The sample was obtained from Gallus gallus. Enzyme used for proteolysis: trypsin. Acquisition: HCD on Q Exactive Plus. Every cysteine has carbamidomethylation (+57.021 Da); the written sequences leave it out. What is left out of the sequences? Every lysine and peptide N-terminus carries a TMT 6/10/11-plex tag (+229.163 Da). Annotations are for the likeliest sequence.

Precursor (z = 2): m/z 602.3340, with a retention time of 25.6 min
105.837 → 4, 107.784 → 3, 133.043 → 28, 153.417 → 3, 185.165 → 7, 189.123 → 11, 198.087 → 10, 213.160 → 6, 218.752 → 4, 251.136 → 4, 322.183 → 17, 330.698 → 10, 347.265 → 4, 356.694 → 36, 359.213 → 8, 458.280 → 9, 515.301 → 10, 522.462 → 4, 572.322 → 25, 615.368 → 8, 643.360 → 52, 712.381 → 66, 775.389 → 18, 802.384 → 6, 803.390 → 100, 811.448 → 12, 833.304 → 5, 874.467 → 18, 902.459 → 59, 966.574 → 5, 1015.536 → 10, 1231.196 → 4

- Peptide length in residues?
  Number of residues: 10.

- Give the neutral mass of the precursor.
  Using (m/z − 1.00728) × 2, the mass is 1202.653 Da.

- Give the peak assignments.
  Imm-C(cam)	133.043
internal-VL-CO	185.165
y2	189.123
internal-VL	213.160
b1	359.213
b2	458.280
b3	515.301
b4	572.322
a5	615.368
b5	643.360
b6	803.390
a7	874.467
b7	902.459
b8	1015.536

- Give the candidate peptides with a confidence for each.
  EVGGACVLVA [firm]